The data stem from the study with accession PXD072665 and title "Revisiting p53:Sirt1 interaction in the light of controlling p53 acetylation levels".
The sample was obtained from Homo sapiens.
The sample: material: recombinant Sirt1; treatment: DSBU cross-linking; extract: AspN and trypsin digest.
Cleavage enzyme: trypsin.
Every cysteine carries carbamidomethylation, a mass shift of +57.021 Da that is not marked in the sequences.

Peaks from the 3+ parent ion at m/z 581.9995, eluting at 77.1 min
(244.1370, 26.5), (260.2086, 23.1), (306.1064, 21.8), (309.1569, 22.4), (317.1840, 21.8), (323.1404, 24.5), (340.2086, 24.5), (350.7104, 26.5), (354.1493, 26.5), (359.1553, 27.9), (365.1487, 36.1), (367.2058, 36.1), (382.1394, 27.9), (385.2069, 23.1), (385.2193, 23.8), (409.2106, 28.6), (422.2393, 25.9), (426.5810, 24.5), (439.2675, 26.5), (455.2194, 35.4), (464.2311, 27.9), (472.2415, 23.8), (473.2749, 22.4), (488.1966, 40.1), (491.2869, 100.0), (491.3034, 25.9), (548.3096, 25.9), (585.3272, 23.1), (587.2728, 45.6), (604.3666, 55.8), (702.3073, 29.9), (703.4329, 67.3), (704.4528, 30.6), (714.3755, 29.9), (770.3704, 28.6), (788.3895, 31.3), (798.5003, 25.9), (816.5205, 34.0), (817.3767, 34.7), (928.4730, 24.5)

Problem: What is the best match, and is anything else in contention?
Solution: DKDEVDLLIVIGSSLK
Certainty: secure
Runners-up: none close

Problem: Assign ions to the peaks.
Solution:
- y5, 491.2869
- y6 +I, 604.3666
- y7 +V, 703.4329
- y8 +I, 816.5205
- b3 +DKD, 359.1553
- b4 +E, 488.1966
- b5 +V, 587.2728
- b6 +D, 702.3073
- b8 +LL, 928.4730
- y5-H2O, 473.2749
- y8-H2O, 798.5003
- internal KDEV, 472.2415

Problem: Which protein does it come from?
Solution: NAD-dependent protein deacetylase sirtuin-1 (SIRT1, Q96EB6), residues 429 to 444.